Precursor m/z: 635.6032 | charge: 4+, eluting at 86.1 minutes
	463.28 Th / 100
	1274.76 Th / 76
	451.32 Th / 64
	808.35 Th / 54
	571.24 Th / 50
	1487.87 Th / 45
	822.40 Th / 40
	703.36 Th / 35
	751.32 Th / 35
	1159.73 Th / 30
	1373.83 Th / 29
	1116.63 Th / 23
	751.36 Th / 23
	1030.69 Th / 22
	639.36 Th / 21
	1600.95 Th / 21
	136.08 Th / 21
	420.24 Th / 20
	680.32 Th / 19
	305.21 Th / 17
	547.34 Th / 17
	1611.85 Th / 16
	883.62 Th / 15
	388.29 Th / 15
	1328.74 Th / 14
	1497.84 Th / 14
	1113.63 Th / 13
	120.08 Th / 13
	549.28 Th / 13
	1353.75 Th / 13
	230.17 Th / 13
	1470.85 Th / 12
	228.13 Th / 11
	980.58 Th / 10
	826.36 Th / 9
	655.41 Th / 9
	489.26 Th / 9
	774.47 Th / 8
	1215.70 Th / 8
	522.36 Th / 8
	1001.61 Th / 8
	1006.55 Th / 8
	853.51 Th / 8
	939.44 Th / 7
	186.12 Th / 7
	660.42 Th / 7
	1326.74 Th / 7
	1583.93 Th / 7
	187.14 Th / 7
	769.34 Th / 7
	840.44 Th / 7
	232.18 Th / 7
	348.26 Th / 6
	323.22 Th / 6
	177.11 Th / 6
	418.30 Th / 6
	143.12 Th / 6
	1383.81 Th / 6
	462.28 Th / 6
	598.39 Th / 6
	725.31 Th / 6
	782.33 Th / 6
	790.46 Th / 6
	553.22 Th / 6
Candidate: [TMTpro]-DC[Trioxidation]PTGILNVDEFK[TMTpro]K[TMTpro]
Assignment confidence: 0.90
Modified residues: a TMTpro tag on the N-terminus, trioxidation on C2, a TMTpro tag on K13 and a TMTpro tag on K14; Monoisotopic mass: 2538.3821 Da; Explained intensity: 48%; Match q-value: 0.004; Order taken from the database: P3-T4
Annotated peaks: 451.32 -> y1, 883.62 -> y2, 1030.69 -> y3, 1159.73 -> y4, 1274.76 -> y5, 1373.83 -> y6, 1487.87 -> y7, 1600.95 -> y8, 420.24 -> b1, 571.24 -> b2, 769.34 -> b4, 826.36 -> b5, 939.44 -> b6, 1470.85 -> y7-NH3, 1583.93 -> y8-NH3, 553.22 -> b2-H2O, 751.32 -> b4-H2O, 808.35 -> b5-H2O, 228.13 -> internal LN, 120.08 -> F immonium, 305.21 -> whole tag

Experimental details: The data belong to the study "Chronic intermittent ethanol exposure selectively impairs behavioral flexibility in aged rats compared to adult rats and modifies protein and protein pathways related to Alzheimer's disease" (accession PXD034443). Sample organism: Rattus norvegicus. The proteins underwent trypsin digestion. Recorded on Q Exactive HF.